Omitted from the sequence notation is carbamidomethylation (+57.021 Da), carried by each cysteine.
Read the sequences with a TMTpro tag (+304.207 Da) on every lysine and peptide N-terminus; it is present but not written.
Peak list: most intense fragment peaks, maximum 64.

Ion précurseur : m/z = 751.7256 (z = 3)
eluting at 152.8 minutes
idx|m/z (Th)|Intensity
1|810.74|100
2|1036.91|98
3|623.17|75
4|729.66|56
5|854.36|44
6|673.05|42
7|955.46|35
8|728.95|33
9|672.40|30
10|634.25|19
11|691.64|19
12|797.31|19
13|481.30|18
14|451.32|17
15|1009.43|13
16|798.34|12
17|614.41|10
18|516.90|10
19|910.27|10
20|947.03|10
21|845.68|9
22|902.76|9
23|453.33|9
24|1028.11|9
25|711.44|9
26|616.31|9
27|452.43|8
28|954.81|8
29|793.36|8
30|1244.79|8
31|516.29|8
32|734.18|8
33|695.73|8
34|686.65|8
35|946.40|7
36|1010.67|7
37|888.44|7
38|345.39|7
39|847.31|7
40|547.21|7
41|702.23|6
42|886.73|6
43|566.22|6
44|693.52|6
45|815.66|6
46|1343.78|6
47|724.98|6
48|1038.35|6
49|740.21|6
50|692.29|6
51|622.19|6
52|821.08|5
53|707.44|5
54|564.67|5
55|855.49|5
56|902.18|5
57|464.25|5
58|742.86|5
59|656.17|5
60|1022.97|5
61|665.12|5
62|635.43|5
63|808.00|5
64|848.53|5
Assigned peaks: 547.21 (y(4)), 634.25 (y(5) +S), 797.31 (y(6) +Y), 910.27 (y(7) +L), 1009.43 (y(8) +V), 847.31 (b(5)), 1244.79 (b(9)), 623.17 (b(9)^2+), 1343.78 (b(10) +V), 672.40 (b(10)^2+), 728.95 (b(11)^2+ +L), 810.74 (b(12)^2+ +Y), 854.36 (b(13)^2+ +S), 955.46 (b(15)^2+ +SD), 1036.91 (b(16)^2+ +Y), 616.31 (y(5)-H2O), 635.43 (y(5) isotope), 798.34 (y(6) isotope)
Assignment: VSVEQIANVVLYSSDYY, fairly high
Elemental formula: C97[13C]7H158N20[15N]2O33
Calculated mass: 2252.1537 Da
Cleavages seen: 8 of 16
From protein: S-arrestin (Sag, P20443)
Protein positions: 240-256
Precursor neutral mass: 2252.155 Da
Peptide ends: one end was not made by the enzyme
Residues whose order the peaks leave open: V1-Q5, I6-V9, S14-D15

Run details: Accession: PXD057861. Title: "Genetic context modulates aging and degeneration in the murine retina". The sample was taken from Mus musculus. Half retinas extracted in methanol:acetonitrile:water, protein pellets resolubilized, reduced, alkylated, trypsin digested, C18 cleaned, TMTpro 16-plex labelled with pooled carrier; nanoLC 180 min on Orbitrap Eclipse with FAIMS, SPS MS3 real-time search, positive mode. Digestion of the proteins employed trypsin. Acquisition details: instrument Orbitrap Eclipse, fragmentation CID. Fragment masses are of low resolution, good to about 0.5 m/z.